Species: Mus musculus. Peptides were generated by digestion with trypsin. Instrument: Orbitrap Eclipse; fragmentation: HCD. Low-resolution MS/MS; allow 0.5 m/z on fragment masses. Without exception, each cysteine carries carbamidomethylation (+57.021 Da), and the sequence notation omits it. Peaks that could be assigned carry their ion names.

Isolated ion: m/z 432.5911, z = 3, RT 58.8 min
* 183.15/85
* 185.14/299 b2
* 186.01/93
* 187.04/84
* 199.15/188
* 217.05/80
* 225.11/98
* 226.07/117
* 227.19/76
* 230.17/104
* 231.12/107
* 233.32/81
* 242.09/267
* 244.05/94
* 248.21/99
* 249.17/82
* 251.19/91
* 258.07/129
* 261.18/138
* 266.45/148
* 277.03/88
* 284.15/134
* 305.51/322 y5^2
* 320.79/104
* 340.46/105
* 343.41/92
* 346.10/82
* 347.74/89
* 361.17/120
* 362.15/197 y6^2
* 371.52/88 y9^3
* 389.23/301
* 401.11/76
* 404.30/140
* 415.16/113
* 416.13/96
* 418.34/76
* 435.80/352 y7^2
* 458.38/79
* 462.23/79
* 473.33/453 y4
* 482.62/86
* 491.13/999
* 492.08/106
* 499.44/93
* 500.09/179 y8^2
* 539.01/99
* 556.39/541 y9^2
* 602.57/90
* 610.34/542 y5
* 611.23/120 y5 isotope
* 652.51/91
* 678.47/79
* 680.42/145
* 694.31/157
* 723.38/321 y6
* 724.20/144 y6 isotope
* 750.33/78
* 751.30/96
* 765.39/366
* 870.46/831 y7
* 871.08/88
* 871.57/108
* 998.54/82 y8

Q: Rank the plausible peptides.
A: AIIQFLHGQLR
Conf.: secure, 99%